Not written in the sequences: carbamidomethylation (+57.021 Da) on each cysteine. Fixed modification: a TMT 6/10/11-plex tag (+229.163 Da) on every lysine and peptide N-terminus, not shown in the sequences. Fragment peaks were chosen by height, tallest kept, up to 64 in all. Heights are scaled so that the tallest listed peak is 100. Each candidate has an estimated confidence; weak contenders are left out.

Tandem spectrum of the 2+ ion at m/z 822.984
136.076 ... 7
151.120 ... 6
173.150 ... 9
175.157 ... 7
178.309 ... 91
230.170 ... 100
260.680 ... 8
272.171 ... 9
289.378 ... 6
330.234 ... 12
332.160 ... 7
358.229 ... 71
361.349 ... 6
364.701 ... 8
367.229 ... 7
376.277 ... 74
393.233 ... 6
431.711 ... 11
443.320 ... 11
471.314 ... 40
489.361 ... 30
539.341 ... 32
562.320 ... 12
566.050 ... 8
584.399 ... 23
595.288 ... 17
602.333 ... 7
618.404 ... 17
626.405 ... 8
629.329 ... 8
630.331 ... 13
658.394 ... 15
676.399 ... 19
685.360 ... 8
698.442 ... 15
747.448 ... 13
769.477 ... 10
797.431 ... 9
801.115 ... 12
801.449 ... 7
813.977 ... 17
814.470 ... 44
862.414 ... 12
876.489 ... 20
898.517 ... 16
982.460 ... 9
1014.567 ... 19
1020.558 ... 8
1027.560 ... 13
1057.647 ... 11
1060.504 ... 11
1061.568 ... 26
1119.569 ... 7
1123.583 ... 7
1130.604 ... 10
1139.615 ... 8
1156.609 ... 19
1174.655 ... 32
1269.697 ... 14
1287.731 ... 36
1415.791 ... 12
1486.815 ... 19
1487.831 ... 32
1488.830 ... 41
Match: QILNAEEELK (99%)
Monoisotopic mass: 1643.9500 Da
Cleavages seen: 9 of 9
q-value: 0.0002
Assigned peaks: whole tag (230.17), y1 (376.28), b1 (358.23), p-NH3++ (814.47), b2 (471.31), y9 (1287.73), y8 (1174.66), y2 (489.36), y7 (1061.57), b3 (584.40), y5 (876.49), b8 (1156.61), p-H2O++ (813.98), y3 (618.40), b6 (898.52), b4 (698.44), b9 (1269.70), b7 (1027.56), y4 (747.45), a1 (330.23), a2 (443.32), b5 (769.48)

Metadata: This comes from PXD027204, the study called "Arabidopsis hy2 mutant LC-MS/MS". Origin (species): Arabidopsis thaliana. Conditions of this sample: strain: Col-4; material: seedlings; genotype: wild type; medium: half-strength Murashige and Skoog, 1% sucrose, agar; fraction: 5. Protein digestion was performed with trypsin. Mass spectrometer Orbitrap Fusion Lumos, fragmentation HCD.